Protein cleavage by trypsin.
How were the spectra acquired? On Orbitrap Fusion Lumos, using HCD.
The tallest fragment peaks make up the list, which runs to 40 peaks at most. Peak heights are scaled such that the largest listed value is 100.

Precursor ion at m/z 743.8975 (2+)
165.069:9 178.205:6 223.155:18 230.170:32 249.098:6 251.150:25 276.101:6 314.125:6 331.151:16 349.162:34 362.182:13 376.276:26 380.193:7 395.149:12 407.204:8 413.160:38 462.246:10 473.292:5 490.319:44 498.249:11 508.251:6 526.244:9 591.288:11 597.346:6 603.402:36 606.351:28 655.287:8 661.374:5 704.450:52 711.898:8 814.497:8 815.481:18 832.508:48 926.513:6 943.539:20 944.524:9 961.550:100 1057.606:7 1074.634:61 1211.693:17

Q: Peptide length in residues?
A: The peptide has 10 residues.

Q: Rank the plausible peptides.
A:
* M(ox)QHLEQTLNK(tmt) [99%]

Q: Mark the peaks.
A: {"internal HL-CO": 223.155, "whole tag": 230.170, "internal HL": 251.150, "b2": 276.101, "b3-CH4SO": 349.162, "internal HLE-H2O": 362.182, "y1": 376.276, "internal HLE": 380.193, "b3-H2O": 395.149, "b3": 413.160, "b4-CH4SO": 462.246, "y2-NH3": 473.292, "y2": 490.319, "a4": 498.249, "internal QHLE": 508.251, "b4": 526.244, "b5-CH4SO": 591.288, "y8-H2O++": 597.346, "y3": 603.402, "y8++": 606.351, "b5": 655.287, "y9-H2O++": 661.374, "y4": 704.450, "parent-CH4SO++": 711.898, "y5-H2O": 814.497, "y5-NH3": 815.481, "y5": 832.508, "y6-H2O": 943.539, "y6-NH3": 944.524, "y6": 961.550, "y7-NH3": 1057.606, "y7": 1074.634, "y8": 1211.693}